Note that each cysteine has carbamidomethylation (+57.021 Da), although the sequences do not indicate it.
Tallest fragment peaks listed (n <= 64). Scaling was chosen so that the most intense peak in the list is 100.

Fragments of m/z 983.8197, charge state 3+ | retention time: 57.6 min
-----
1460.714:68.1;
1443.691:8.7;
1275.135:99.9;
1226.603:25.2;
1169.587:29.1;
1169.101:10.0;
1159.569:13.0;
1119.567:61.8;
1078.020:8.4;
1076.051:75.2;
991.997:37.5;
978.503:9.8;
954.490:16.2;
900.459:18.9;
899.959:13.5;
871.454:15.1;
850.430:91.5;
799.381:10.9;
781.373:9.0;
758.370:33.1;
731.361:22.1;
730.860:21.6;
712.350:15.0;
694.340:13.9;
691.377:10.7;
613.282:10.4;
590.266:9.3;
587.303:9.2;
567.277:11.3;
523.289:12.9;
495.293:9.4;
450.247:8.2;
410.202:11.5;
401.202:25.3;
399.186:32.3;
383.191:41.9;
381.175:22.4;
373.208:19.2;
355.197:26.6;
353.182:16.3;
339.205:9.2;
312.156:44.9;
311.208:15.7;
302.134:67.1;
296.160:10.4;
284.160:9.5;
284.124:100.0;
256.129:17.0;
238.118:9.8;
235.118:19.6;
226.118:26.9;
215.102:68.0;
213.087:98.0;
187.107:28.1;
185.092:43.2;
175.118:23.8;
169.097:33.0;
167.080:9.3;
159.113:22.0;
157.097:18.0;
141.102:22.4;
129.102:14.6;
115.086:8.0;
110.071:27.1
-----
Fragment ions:
175.118 → y1
450.247 → y3
587.303 → y4
758.370 → y6
871.454 → y7
954.490 → y8
1169.587 → y10
1226.603 → y11
1460.714 → y13
730.860 → y13^2
899.959 → y17^2
991.997 → y19^2
1076.051 → y21^2
1119.567 → y22^2
1169.101 → y23^2
1275.135 → y25^2
215.102 → b2
302.134 → b3
401.202 → b4
613.282 → b6
712.350 → b7
799.381 → b8
1443.691 → y13-NH3
284.124 → b3-H2O
383.191 → b4-H2O
694.340 → b7-H2O
781.373 → b8-H2O
187.107 → a2
373.208 → a4
141.102 → internal PA-CO
157.097 → internal SP-CO
167.080 → internal SP-H2O
169.097 → internal PA
185.092 → internal SP
213.087 → internal PD
226.118 → internal PAG
235.118 → internal PH
238.118 → internal SPA-H2O
256.129 → internal SPA
284.160 → internal SVP
312.156 → internal VPD
339.205 → internal PAGI
353.182 → internal SPAP
355.197 → internal VSPA
399.186 → internal DSVP
410.202 → internal PSPAG
523.289 → internal PSPAGI
567.277 → internal PDVSPA
590.266 → internal PHGSQT[Dehydrated]
110.071 → imm. H
731.361 → y13^2+i
900.459 → y17^2+i
What it could be: {"VDSVPDVSPAPSPAGIPHGSQT[Dehydrated]IGNHFQR": "highly likely, 85%", "something else": "less likely, 15%"}
Calculated monoisotopic mass: 2948.4529 Da
Precursor error: -5.3 ppm
Matched intensity: 87%
Backbone bonds with an ion: 17 of 28
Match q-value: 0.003
Precursor neutral mass: 2948.437 Da

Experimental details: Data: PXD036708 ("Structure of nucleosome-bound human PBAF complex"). The specimen is from Homo sapiens. The enzyme used for digestion was trypsin. Note that the data were acquired on Q Exactive with HCD fragmentation.